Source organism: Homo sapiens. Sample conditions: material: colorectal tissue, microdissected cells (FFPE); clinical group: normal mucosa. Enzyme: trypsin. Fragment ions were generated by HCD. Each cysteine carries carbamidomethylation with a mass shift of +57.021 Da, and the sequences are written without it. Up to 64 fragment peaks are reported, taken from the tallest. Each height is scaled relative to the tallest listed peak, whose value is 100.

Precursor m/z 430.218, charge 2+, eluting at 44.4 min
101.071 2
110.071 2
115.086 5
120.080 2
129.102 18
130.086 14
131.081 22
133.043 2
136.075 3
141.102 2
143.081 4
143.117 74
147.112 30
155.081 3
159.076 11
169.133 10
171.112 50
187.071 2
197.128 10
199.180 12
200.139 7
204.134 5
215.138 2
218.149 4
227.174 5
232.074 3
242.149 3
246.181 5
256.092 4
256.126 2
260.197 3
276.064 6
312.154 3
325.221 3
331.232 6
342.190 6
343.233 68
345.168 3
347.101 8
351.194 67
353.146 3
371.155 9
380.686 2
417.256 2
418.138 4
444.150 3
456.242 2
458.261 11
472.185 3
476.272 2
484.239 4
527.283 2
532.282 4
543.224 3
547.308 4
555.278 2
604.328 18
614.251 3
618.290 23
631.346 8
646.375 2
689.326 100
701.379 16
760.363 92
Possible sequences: {"VAACDPVK": "very strong, 99%"}
Chemical formula: C36H62N10O12S; Theoretical neutral mass: 858.4269 Da; Share of listed intensity explained: 68%; Residues whose order the peaks leave open: none
Fragment assignments: 115.086 (internal-AA-28) | 129.102 (y1-18) | 130.086 (y1-17) | 133.043 (imm. C(cam)) | 143.081 (internal-AA) | 143.117 (a2) | 147.112 (y1) | 169.133 (internal-PV-28) | 171.112 (b2) | 197.128 (internal-PV) | 232.074 (internal-AC) | 242.149 (b3) | 246.181 (y2) | 276.064 (internal-CD) | 312.154 (internal-DPV) | 325.221 (y3-18) | 343.233 (y3) | 345.168 (y6^2+) | 347.101 (internal-ACD) | 380.686 (y7^2+) | 418.138 (internal-AACD) | 444.150 (internal-ACDP) | 458.261 (y4) | 472.185 (internal-CDPV) | 618.290 (y5) | 689.326 (y6) | 760.363 (y7)